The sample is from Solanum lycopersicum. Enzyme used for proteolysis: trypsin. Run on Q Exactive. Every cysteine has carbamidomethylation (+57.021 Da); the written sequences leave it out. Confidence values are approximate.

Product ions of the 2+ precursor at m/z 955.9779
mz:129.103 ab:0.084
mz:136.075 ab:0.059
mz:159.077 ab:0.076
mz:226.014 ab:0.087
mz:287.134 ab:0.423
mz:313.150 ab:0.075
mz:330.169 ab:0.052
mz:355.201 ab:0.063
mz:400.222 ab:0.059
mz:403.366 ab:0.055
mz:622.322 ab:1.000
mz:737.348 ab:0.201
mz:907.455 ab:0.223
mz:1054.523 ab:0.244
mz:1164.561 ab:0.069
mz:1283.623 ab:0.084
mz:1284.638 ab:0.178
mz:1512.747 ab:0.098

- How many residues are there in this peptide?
  17 residues long.

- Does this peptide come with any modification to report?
  No, none to report.

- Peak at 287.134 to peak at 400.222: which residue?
  The match is leucine or isoleucine (L/I): gap 113.088, residue mass 113.084.

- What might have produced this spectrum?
  TGQIDLTQFGIDPSQYK
Confidence in the match: 99%

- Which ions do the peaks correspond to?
  y5 = 622.322, y6 = 737.348, y8 = 907.455, y9 = 1054.523, y11 = 1283.623, b2 = 159.077, b3 = 287.134, b4 = 400.222, y1-H2O = 129.103, y10-H2O = 1164.561, internal-PSQ = 313.150, internal-DLT = 330.169, imm Y = 136.075

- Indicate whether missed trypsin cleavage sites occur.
  No, none.

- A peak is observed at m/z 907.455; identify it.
  The peak at m/z 907.455 is the ion y8, which here means the last 8 residues (GIDPSQYK), charge 1+.

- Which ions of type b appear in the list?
  b2, b3 and b4.